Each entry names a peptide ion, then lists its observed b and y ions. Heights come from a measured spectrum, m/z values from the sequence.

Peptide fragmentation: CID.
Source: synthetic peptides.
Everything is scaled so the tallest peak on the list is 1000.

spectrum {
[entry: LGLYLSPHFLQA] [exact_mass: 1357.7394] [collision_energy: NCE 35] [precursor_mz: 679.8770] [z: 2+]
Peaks
218.114 20 y2
284.197 70 b3
447.260 240 b4
456.751 10 y8^2
478.266 10 y4
514.782 20 b9^2
538.282 30 y9^2
560.344 470 b5
571.324 50 b10^2
594.824 60 y10^2
615.325 160 y5
623.335 90 y11^2
635.353 1000 b11^2
647.376 160 b6
712.378 460 y6
799.410 1000 y7
881.488 40 b8
912.494 360 y8
1028.556 40 b9
1075.557 180 y9
1141.641 250 b10
}

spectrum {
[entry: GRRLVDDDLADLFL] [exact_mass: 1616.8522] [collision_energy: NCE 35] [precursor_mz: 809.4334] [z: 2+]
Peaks
370.231 20 b3
406.722 100 b7^2
464.236 140 b8^2
483.315 10 b4
520.778 20 b9^2
556.296 30 b10^2
578.318 20 y5
582.383 20 b5
613.810 1000 b11^2
670.352 110 b12^2
691.403 20 y6
697.410 190 b6
743.886 170 b13^2
812.437 10 b7
927.464 80 b8
}

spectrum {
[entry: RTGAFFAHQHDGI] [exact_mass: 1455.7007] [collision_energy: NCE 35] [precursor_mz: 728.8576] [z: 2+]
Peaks
258.156 20 b2
315.178 20 b3
340.679 20 b6^2
353.667 40 y6^2
386.215 60 b4
441.209 310 y4
508.757 260 b9^2
533.283 110 b5
536.254 20 y9^2
569.268 210 y5
571.773 110 y10^2
577.286 340 b10^2
600.283 40 y11^2
634.800 1000 b11^2
663.310 640 b12^2
680.352 250 b6
706.327 510 y6
751.389 280 b7
777.364 100 y7
888.448 490 b8
924.432 80 y8
1016.506 630 b9
1071.501 40 y9
1199.559 30 y11
1300.607 10 y12
}

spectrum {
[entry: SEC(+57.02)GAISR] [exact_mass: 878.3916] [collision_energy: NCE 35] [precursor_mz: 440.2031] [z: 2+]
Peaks
175.119 90 y1
217.082 310 b2
262.151 190 y2
332.166 580 y6^2
375.235 230 y3
377.113 210 b3
396.687 40 y7^2
434.134 820 b4
446.272 40 y4
503.294 390 y5
505.171 170 b5
618.255 100 b6
663.324 1000 y6
705.287 40 b7
}

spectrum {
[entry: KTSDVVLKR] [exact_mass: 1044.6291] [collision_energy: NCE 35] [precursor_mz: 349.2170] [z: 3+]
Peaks
175.119 125 y1
258.187 83 y4^2
303.214 83 y2
307.721 833 y5^2
372.219 83 b7^2
408.751 292 y7^2
416.298 250 y3
432.209 250 b4
459.274 1000 y8^2
515.366 83 y4
531.277 83 b5
}

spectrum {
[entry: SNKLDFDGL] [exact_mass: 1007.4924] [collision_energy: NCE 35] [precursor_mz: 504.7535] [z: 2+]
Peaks
189.123 350 y2
202.082 200 b2
279.648 50 b5^2
304.150 350 y3
330.177 350 b3
353.182 100 b6^2
404.216 200 y7^2
410.695 150 b7^2
439.206 750 b8^2
443.261 850 b4
451.219 950 y4
461.237 600 y8^2
558.288 1000 b5
566.246 400 y5
679.330 650 y6
705.357 600 b6
807.425 650 y7
820.384 900 b7
877.405 700 b8
}

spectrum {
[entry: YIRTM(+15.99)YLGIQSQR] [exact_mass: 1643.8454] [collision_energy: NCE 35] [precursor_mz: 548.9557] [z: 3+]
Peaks
175.119 40 y1
259.638 40 y4^2
277.155 40 b2
303.178 60 y2
316.180 80 y5^2
341.173 20 b5^2
344.690 70 y6^2
390.210 330 y3
401.233 100 y7^2
422.705 150 b6^2
433.256 50 b3
479.247 990 b7^2
482.764 120 y8^2
507.758 260 b8^2
518.268 710 y4
534.303 60 b4
564.299 220 b9^2
606.806 20 y10^2
628.329 310 b10^2
631.352 120 y5
671.845 130 b11^2
681.339 70 b5
684.856 200 y11^2
688.374 1000 y6
735.874 140 b12^2
741.398 10 y12^2
801.458 40 y7
844.402 210 b6
957.486 100 b7
964.521 20 y8
1014.508 150 b8
1127.592 30 b9
}